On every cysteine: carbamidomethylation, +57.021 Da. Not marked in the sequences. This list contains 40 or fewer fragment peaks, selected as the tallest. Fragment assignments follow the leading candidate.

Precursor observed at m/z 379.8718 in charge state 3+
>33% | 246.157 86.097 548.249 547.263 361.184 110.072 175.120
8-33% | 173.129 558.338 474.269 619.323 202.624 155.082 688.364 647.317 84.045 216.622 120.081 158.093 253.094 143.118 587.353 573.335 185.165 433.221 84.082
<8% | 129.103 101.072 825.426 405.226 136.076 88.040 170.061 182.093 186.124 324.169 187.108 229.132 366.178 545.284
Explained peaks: {"246.157": "y2", "86.097": "immonium L/I", "548.249": "b5-NH3", "547.263": "b5-H2O", "361.184": "y3", "110.072": "immonium H", "175.120": "y1", "474.269": "y4", "688.364": "y6", "647.317": "b6-NH3", "84.045": "immonium Q-NH3", "216.622": "b4-H2O^2", "158.093": "y1-NH3", "253.094": "int HD", "573.335": "y5", "433.221": "b4-NH3", "101.072": "a1", "825.426": "y7", "88.040": "immonium D", "182.093": "b2-H2O", "229.132": "y2-NH3", "366.178": "int LHD"}
Leading candidate: QALHDVLDAR (confident, 99%)
Modifications: none; Monoisotopic mass: 1136.5938 Da; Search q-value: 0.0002; Source protein: Putrescine aminotransferase (patA1, A0ABY3YVX3); Protein's organism: Streptomyces rimosus; Precursor neutral mass: 1136.594 Da; Residues whose order the peaks leave open: Q1-L3

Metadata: The sample comes from Streptomyces rimosus subsp. rimosus. Glass-bead lysis in ammonium bicarbonate, trifluoroethanol, DTT/iodoacetamide, trypsin digestion, SepPak cleanup; nanoLC C18 67 min gradient on Q Exactive Plus, data-dependent top 10 HCD; MaxQuant label-free quantification. Digestion was done with trypsin. Multiply charged fragments may be listed at their singly charged m/z, since the data were charge-deconvoluted.